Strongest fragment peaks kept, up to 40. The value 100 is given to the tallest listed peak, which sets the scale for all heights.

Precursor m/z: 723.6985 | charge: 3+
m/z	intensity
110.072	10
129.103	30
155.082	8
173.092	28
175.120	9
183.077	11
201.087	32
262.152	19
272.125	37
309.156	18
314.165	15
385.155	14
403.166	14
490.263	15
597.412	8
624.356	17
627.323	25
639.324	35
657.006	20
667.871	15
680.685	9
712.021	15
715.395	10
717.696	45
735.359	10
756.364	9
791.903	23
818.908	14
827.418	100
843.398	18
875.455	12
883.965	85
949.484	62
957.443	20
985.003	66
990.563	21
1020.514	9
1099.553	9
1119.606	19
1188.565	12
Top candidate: EAAMIALRENINSEHVESR (firm, 99%)
PTMs: none; Elemental formula: C89H149N29O32S; Mass error: +4.3 ppm; Bonds covered: 15 of 18; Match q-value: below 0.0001; Residues whose order the peaks leave open: R8-N10, V16-E17
Annotated peaks: 175.120 = y1; 262.152 = y2; 490.263 = y4; 627.323 = y5; 314.165 = y5^2; 756.364 = y6; 843.398 = y7; 957.443 = y8; 735.359 = y12^2; 791.903 = y13^2; 827.418 = y14^2; 883.965 = y15^2; 949.484 = y16^2; 985.003 = y17^2; 657.006 = y17^3; 1020.514 = y18^2; 680.685 = y18^3; 201.087 = b2; 272.125 = b3; 403.166 = b4; 1099.553 = b10; 818.908 = y14-NH3^2; 875.455 = y15-NH3^2; 183.077 = b2-H2O; 385.155 = b4-H2O; 173.092 = a2; 717.696 = precursor-H2O^3; 110.072 = imm H

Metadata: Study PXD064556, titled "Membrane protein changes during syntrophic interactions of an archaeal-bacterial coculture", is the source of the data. The study covers Nitratidesulfovibrio vulgaris str. Hildenborough and Methanococcus maripaludis S2. Conditions of this sample: treatment: monoculture; material: whole cells; medium: CCMA medium, anaerobic, 37 °C; time: stationary phase. Enzyme: trypsin. Spectra were recorded on Orbitrap Exploris 480 using HCD fragmentation.